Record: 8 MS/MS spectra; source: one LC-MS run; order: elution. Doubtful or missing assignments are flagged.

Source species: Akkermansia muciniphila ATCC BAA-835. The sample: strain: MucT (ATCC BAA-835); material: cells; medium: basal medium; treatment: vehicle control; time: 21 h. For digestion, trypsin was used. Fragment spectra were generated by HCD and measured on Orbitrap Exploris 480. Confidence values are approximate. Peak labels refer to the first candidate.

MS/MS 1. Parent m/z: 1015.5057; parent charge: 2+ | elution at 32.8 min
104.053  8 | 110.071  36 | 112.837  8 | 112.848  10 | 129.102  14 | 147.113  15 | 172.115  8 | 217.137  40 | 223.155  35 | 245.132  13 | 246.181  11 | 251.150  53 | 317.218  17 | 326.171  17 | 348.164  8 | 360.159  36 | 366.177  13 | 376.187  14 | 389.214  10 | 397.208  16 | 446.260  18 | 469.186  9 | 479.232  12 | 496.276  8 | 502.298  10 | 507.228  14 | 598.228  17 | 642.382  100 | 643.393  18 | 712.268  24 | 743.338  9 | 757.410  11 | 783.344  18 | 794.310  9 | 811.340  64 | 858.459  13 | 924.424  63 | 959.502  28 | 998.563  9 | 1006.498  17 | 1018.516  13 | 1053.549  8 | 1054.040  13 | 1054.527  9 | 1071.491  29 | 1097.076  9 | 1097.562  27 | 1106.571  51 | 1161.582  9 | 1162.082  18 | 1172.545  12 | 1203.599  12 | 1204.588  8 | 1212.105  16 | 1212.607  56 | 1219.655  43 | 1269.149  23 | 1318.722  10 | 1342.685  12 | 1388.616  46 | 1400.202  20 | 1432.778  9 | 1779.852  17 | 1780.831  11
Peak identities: 147.113 is y1 | 246.181 is y2 | 317.218 is y3 | 446.260 is y4 | 642.382 is y6 | 757.410 is y7 | 858.459 is y8 | 959.502 is y9 | 1106.571 is y10 | 1219.655 is y11 | 1318.722 is y12 | 1432.778 is y13 | 1779.852 is y16 | 251.150 is b2 | 366.177 is b3 | 469.186 is b4 | 598.228 is b5 | 712.268 is b6 | 811.340 is b7 | 924.424 is b8 | 1071.491 is b9 | 1172.545 is b10 | 1388.616 is b12 | 743.338 is b13²⁺ | 129.102 is y1-H2O | 348.164 is b3-H2O | 794.310 is b7-NH3 | 223.155 is a2 | 783.344 is a7 | 1006.498 is parent-H2O²⁺ | 326.171 is internal PVE | 397.208 is internal PVEA | 496.276 is internal PVEAV | 110.071 is imm H
Possible sequences: {"HLDCENVIFTTDPVEAVK": "90%"}
Theoretical neutral mass: 2028.9826 Da | Precursor error: +7.0 ppm | Stretches of unproven order: H1-L2
Likely co-fragmented peptide: MIDFLTESADVVARGQGGNNAGHTVIANGK (3+, m/z 1014.84): 245.132 is b2 | 360.159 is b3 | 389.214 is y4 | 502.298 is y5 | 507.228 is b4

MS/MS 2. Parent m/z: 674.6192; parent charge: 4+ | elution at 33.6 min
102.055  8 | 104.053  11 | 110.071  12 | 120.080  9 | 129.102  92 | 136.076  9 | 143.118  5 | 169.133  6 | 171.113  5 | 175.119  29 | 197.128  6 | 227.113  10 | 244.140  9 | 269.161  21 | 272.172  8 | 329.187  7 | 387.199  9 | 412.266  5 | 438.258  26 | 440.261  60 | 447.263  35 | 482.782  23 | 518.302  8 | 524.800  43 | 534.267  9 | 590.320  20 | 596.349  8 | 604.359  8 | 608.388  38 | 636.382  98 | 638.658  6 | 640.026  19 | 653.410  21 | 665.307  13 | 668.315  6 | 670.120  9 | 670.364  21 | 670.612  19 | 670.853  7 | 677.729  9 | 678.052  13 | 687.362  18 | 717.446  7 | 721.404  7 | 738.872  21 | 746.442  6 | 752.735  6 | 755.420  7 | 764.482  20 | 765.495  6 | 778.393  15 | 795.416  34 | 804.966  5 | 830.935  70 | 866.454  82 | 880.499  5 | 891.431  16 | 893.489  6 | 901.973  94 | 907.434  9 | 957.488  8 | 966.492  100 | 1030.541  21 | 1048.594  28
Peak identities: 175.119 is y1 | 387.199 is y3 | 534.267 is y4 | 665.307 is y5 | 778.393 is y6 | 907.434 is y7 | 738.872 is y11²⁺ | 795.416 is y12²⁺ | 830.935 is y13²⁺ | 866.454 is y14²⁺ | 901.973 is y15²⁺ | 966.492 is y16²⁺ | 1030.541 is y17²⁺ | 687.362 is y17³⁺ | 752.735 is y19³⁺ | 244.140 is b2 | 440.261 is b4 | 269.161 is b5²⁺ | 636.382 is b6 | 764.482 is b7 | 447.263 is b8²⁺ | 482.782 is b9²⁺ | 518.302 is b10²⁺ | 640.026 is b17³⁺ | 721.404 is b19³⁺ | 957.488 is y16-H2O²⁺ | 227.113 is b2-NH3 | 438.258 is b8-H2O²⁺ | 412.266 is a4 | 608.388 is a6 | 670.120 is parent-H2O⁴⁺ | 670.364 is parent-NH3⁴⁺ | 169.133 is internal PV-CO | 197.128 is internal PV | 102.055 is imm E | 104.053 is imm M | 110.071 is imm H | 120.080 is imm F | 136.076 is imm Y | 670.612 is parent-NH3⁴⁺ M+1
Possible sequences: {"SRPVPVKEAAALYRLHELMFPDR": "99%"}
Theoretical neutral mass: 2694.4428 Da | Precursor error: +1.8 ppm | Stretches of unproven order: S1-R2, P3-V4, Y13-H16, P21-D22

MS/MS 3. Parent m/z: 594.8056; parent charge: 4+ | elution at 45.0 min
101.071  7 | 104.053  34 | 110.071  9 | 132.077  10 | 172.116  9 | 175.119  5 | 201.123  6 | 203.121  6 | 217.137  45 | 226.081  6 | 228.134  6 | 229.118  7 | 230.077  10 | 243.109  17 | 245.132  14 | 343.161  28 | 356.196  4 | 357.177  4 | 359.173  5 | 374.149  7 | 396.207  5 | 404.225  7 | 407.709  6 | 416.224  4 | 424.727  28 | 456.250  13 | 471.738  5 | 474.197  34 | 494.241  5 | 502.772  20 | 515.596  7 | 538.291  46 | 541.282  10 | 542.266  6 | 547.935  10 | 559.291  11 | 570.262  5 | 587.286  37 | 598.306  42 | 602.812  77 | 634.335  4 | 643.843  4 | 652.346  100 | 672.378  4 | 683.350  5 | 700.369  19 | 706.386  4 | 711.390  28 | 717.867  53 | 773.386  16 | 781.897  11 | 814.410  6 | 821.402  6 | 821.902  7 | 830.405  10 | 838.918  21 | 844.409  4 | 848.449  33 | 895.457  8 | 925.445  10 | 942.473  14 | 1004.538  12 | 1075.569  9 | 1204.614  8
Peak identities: 175.119 is y1 | 404.225 is y3 | 541.282 is y4 | 598.306 is y5 | 711.390 is y6 | 356.196 is y6²⁺ | 848.449 is y7 | 424.727 is y7²⁺ | 1004.538 is y9 | 502.772 is y9²⁺ | 1075.569 is y10 | 538.291 is y10²⁺ | 1204.614 is y11 | 602.812 is y11²⁺ | 652.346 is y12²⁺ | 717.867 is y13²⁺ | 781.897 is y14²⁺ | 838.918 is y15²⁺ | 895.457 is y16²⁺ | 245.132 is b2 | 359.173 is b3 | 474.197 is b4 | 587.286 is b5 | 700.369 is b6 | 814.410 is b7 | 942.473 is b8 | 773.386 is y14-NH3²⁺ | 830.405 is y15-NH3²⁺ | 570.262 is b5-NH3 | 683.350 is b6-NH3 | 925.445 is b8-NH3 | 217.137 is a2 | 559.291 is a5 | 672.378 is a6 | 201.123 is internal DL-CO | 228.134 is internal IN | 229.118 is internal DL | 230.077 is internal ND | 243.109 is internal NQ | 343.161 is internal IND | 357.177 is internal VEAG | 374.149 is internal NQM | 101.071 is imm Q | 104.053 is imm M | 110.071 is imm H
Possible sequences: {"MINDLINQMVEAGVHLGHQTR": "99%"}
Theoretical neutral mass: 2375.1838 Da | Precursor error: +4.0 ppm | Stretches of unproven order: M1-I2, G13-V14, Q19-T20

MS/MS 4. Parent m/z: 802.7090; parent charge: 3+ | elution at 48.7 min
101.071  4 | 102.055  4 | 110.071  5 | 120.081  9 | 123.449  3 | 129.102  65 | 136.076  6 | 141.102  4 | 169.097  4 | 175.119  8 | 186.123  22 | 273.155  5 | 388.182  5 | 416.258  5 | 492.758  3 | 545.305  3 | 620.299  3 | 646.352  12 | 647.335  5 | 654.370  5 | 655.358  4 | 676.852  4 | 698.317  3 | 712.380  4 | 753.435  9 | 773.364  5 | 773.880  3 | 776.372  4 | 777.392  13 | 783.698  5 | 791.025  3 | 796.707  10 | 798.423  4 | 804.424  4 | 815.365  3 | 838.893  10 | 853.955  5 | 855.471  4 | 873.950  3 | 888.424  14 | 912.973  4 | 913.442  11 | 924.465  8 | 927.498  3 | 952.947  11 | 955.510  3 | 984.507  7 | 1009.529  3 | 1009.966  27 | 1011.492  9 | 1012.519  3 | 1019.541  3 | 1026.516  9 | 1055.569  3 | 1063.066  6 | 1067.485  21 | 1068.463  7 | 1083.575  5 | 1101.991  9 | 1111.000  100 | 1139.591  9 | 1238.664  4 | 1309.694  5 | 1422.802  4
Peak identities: 175.119 is y1 | 416.258 is y3 | 545.305 is y4 | 646.352 is y5 | 777.392 is y6 | 924.465 is y7 | 1011.492 is y8 | 773.364 is y12²⁺ | 838.893 is y13²⁺ | 888.424 is y14²⁺ | 952.947 is y15²⁺ | 1009.966 is y16²⁺ | 1067.485 is y17²⁺ | 1111.000 is y18²⁺ | 783.698 is y19³⁺ | 186.123 is b2 | 273.155 is b3 | 388.182 is b4 | 698.317 is b12²⁺ | 815.365 is b14²⁺ | 1101.991 is y18-H2O²⁺ | 169.097 is b2-NH3 | 796.707 is parent-H2O³⁺ | 101.071 is imm Q | 102.055 is imm E | 120.081 is imm F
Possible sequences: {"GKSDNEVMRFCQSFMTELQR": "99%"}
Theoretical neutral mass: 2405.0926 Da | Precursor error: +5.2 ppm | Stretches of unproven order: R9-Q12, L18-Q19

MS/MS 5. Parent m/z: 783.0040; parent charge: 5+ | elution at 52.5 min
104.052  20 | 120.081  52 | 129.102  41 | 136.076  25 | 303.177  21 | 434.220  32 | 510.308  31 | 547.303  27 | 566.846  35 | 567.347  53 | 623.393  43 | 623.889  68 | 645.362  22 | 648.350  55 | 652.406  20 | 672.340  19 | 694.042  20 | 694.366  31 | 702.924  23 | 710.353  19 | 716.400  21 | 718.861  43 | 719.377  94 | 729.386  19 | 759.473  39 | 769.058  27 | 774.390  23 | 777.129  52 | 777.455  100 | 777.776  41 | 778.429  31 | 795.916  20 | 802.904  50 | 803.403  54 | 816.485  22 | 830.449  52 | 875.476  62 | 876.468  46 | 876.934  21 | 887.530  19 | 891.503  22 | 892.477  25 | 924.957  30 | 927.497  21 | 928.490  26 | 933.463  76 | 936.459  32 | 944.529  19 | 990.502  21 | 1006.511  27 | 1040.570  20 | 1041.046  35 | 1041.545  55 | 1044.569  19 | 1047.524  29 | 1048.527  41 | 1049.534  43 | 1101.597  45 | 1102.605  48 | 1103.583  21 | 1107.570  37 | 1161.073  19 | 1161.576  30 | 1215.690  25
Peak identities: 303.177 is y3 | 434.220 is y4 | 547.303 is y5 | 648.350 is y6 | 719.377 is y7 | 875.476 is y9 | 1006.511 is y10 | 1107.570 is y11 | 795.916 is y16²⁺ | 718.861 is b13²⁺ | 802.904 is b15²⁺ | 933.463 is b18²⁺ | 1161.073 is b22²⁺ | 774.390 is b22³⁺ | 710.353 is b13-NH3²⁺ | 924.957 is b18-NH3²⁺ | 104.052 is imm M | 120.081 is imm F | 803.403 is b15²⁺ M+1 | 1161.576 is b22²⁺ M+1
Possible sequences: {"QVHLDELTRSDAAPAFGGIENVPTTAITMGVATIMGAR": "90%"}
Theoretical neutral mass: 3909.9717 Da | Precursor error: +3.0 ppm | Stretches of unproven order: Q1-A13, P14-A15, F16-G18, I19-V22, P23-I27, G30-V31, G36-R38

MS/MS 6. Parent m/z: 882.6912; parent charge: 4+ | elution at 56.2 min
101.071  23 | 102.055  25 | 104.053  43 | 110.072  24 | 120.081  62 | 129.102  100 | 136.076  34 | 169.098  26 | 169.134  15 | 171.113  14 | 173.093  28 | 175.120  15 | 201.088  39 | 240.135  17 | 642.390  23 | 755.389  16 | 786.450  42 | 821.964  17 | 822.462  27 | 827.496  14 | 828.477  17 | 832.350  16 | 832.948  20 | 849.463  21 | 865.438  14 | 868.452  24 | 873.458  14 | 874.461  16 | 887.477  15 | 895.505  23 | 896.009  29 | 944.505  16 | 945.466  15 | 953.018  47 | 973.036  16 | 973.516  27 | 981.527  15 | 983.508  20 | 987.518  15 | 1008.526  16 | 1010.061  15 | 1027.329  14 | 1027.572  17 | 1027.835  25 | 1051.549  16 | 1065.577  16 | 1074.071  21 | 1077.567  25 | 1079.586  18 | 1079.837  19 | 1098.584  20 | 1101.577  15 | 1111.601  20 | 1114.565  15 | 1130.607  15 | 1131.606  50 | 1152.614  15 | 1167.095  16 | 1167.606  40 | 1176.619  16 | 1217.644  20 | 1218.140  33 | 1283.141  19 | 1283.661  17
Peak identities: 642.390 is y5 | 827.496 is y7 | 786.450 is y14²⁺ | 821.964 is y15²⁺ | 895.505 is y16²⁺ | 953.018 is y17²⁺ | 1074.071 is y19²⁺ | 1131.606 is y20²⁺ | 1167.095 is y21²⁺ | 1217.644 is y22²⁺ | 1283.141 is y23²⁺ | 201.088 is b2 | 129.102 is y1-H2O | 944.505 is y17-NH3²⁺ | 1065.577 is y19-NH3²⁺ | 832.350 is b9-H2O | 173.093 is a2 | 102.055 is imm E | 104.053 is imm M | 120.081 is imm F | 822.462 is y15²⁺ M+1 | 896.009 is y16²⁺ M+1 | 1167.606 is y21²⁺ M+1 | 1218.140 is y22²⁺ M+1
Possible sequences: {"AEASGDAFTIMTADELDFAAAVENFIGKPIERK": "90%"}
Theoretical neutral mass: 3526.7290 Da | Precursor error: +1.9 ppm | Stretches of unproven order: A1-E2, A3-I10, E15-L16, A20-I26, G27-K28, P29-K33

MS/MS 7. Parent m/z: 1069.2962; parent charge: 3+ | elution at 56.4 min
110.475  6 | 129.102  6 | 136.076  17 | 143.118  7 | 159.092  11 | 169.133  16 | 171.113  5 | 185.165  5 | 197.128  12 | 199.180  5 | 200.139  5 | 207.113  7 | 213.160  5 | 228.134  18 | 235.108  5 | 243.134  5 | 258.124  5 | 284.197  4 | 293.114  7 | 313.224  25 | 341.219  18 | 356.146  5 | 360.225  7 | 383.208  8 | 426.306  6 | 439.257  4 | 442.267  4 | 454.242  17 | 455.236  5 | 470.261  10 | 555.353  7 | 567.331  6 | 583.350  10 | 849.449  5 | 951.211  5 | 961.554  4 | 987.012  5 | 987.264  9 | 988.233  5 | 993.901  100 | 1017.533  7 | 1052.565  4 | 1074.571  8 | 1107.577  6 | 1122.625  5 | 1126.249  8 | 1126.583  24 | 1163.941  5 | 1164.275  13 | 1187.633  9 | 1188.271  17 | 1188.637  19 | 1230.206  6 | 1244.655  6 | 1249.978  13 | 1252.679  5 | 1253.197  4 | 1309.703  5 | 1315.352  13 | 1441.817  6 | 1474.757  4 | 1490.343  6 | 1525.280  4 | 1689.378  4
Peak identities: 1230.206 is y21²⁺ | 1441.817 is y25²⁺ | 961.554 is y25³⁺ | 1490.343 is y26²⁺ | 993.901 is y26³⁺ | 129.102 is y1-H2O | 200.139 is y2-H2O | 1074.571 is b10-H2O | 199.180 is a2 | 136.076 is imm Y
Possible sequences: {"LLPPLNVSEEEIQQALAIIRRVLKTYAK": "60%"}

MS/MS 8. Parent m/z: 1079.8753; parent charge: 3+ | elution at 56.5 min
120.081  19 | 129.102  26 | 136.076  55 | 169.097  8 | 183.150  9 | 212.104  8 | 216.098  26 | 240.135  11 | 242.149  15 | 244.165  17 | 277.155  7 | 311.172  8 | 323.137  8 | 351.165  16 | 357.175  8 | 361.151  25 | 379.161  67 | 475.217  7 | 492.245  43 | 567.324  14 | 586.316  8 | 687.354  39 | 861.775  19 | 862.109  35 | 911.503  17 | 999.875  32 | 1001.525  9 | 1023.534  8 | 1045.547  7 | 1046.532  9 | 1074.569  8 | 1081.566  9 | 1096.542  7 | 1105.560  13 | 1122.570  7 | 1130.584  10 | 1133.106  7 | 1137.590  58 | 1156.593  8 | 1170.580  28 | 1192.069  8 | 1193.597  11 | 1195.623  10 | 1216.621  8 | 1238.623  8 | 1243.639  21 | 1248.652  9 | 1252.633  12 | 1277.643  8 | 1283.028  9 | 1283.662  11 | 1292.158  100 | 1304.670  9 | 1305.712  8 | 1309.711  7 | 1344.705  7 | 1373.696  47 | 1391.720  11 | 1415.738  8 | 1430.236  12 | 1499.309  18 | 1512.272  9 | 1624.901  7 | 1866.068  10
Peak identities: 244.165 is y2 | 1001.525 is y8 | 1277.643 is y10 | 1045.547 is y17²⁺ | 1137.590 is y19²⁺ | 1243.639 is y21²⁺ | 1292.158 is y22²⁺ | 1373.696 is y23²⁺ | 1430.236 is y24²⁺ | 216.098 is b2 | 379.161 is b3 | 492.245 is b4 | 129.102 is y1-H2O | 687.354 is y11-NH3²⁺ | 1283.662 is y22-NH3²⁺ | 361.151 is b3-H2O | 475.217 is b4-NH3 | 351.165 is a3 | 277.155 is internal YI | 120.081 is imm F | 136.076 is imm Y
Possible sequences: {"NTYIYPPDPSMRIIADIFEFTSKYMPK": "90%"}
Theoretical neutral mass: 3236.5926 Da | Precursor error: +3.5 ppm | Stretches of unproven order: N1-T2, P7-D8, P9-S10, M11-I17, F18-E19, F20-M25, P26-K27